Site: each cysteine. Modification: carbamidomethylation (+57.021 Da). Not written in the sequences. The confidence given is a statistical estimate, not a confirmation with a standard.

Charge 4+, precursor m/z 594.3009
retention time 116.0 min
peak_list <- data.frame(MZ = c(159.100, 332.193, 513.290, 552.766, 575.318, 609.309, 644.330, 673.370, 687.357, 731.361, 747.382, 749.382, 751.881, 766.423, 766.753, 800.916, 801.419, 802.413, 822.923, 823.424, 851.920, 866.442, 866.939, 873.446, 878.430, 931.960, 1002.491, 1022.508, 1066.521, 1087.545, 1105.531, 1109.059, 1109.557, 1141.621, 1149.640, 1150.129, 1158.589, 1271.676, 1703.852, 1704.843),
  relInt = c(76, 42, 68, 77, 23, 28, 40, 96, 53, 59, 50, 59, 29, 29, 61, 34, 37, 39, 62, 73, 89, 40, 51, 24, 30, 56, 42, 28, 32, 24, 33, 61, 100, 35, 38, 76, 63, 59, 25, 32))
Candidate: LNSMLPEAERLEPFSMKPER (99%)
Modified residues: none | Chemical formula: C103H168N28O32S2 | Theoretical neutral mass: 2373.1821 Da | Bonds covered: 12 of 19 | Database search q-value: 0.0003 | Species: Mus musculus
Ions assigned: z1 at 159.100 | c3 at 332.193 | z4 at 513.290 | z9^2 at 552.766 | z10^2 at 609.309 | z5 at 644.330 | c6 at 673.370 | z11^2 at 687.357 | z6 at 731.361 | y6 at 747.382 | z12^2 at 751.881 | c7 at 802.413 | c14^2 at 822.923 | c14^2 isotope at 823.424 | z14^2 at 851.920 | c15^2 at 866.442 | c15^2 isotope at 866.939 | c8 at 873.446 | z7 at 878.430 | c16^2 at 931.960 | c9 at 1002.491 | z17^2 at 1022.508 | z9+1 at 1105.531 | c19^2 at 1109.059 | c19^2 isotope at 1109.557 | c10 at 1158.589 | c11 at 1271.676

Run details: Sampled organism(s): Mus musculus. Recorded for this sample: run type: fraction series; strain: C57BL/6; material: hippocampus; extract: synaptosome fraction; treatment: DSSO cross-linking; fraction: SCX fraction 17. The digest was prepared with trypsin. MS instrument: LTQ Orbitrap Elite | fragmentation: ETD.